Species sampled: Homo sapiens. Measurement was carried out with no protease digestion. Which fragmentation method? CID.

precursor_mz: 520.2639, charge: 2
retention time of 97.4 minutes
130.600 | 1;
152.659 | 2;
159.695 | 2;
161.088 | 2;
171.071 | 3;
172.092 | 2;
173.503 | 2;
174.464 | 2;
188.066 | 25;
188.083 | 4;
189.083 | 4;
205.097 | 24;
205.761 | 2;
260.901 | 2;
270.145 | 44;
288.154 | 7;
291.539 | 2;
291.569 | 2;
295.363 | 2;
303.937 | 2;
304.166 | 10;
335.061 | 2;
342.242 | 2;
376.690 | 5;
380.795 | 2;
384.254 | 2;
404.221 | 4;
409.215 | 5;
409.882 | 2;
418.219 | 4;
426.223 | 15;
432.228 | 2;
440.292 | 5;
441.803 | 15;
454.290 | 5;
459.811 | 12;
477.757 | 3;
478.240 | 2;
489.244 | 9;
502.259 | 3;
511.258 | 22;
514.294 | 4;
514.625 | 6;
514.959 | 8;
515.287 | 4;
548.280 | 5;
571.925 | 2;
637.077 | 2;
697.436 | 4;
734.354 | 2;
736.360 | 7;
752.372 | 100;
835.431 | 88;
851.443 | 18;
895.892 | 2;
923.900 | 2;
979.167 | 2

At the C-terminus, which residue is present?
Tryptophan (W).

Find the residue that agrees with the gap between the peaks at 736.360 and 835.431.
The separation is 99.071, consistent with valine (V) at residue mass 99.068.

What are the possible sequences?
TSVPDHVVW
Assignment confidence: very strong, 99%
Competing matches: none

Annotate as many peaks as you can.
205.097 -> y1; 304.166 -> y2; 752.372 -> y6; 376.690 -> y6^2+; 851.443 -> y7; 426.223 -> y7^2+; 288.154 -> b3; 736.360 -> b7; 835.431 -> b8; 418.219 -> b8^2+; 734.354 -> y6-H2O; 270.145 -> b3-H2O; 409.215 -> b8-H2O^2+; 511.258 -> prec-H2O^2+; 548.280 -> internal PDHVV